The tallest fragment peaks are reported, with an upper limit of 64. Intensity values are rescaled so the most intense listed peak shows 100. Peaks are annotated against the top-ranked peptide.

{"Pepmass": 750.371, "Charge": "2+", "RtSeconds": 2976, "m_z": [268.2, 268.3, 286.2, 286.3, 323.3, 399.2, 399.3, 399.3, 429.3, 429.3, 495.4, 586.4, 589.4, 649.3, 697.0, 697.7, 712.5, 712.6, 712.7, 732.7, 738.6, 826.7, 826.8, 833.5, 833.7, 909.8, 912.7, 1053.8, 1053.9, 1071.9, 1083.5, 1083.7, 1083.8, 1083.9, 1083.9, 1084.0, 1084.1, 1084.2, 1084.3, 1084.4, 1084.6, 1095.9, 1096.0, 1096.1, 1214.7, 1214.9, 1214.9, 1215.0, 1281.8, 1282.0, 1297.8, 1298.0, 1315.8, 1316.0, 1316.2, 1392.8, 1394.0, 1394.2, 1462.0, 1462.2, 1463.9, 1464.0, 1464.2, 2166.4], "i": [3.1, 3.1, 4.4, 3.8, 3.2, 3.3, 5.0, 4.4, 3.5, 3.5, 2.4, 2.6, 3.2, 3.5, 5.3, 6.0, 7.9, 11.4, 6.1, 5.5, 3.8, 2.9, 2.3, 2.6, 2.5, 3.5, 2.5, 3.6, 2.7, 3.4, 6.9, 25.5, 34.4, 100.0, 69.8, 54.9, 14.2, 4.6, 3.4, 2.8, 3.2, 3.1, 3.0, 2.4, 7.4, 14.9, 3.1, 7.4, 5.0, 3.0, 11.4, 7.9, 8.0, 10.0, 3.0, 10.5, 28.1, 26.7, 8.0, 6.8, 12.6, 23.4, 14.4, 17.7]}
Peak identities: {"429.3": "y5+", "712.6": "y8+", "826.7": "y9+", "1083.9": "y11+", "1214.9": "y12+", "1316.0": "y13+", "286.3": "b3+", "1071.9": "b10+", "1297.8": "y13-H2O+", "268.3": "b3-H2O+", "399.3": "b4-H2O+", "1053.8": "b10-H2O+"}
Proposed sequence: IATMPC(cam)NPSVGGPAK, 0.90
PTMs: carbamidomethylation on C6 | Calculated mass: 1498.7272 Da | Matched intensity: 26% | Protein: tRNA uridine 5-carboxymethylaminomethyl modification enzyme MnmG (mnmG1, Q6MRU5) | Observed mass: 1498.727 Da

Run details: Organisms in this study: Mycoplasmoides genitalium G37 and Mycoplasma mycoides subsp. capri str. GM12. Stationary-phase cells grown in SP4 with maltose, PBS-washed, osmotically lysed, membranes pelleted at 36,000 x g; Rapigest, reduction/alkylation, trypsin/Lys-C digest, C18 cleanup; nanoLC C18 on Orbitrap Velos Pro, top-18 CID DDA. Recorded for this sample: strain: JCVI-Syn3A; material: membrane-enriched cell fraction; genotype: synthetic minimal genome; medium: SP4 medium with 3 mg/mL maltose; time: stationary phase; extract: trypsin/Lys-C digest, C18 cleanup. Protease for the digest: trypsin. MS instrument: LTQ Orbitrap Velos Pro. Fragments were measured at unit resolution, so match them within 0.5 m/z.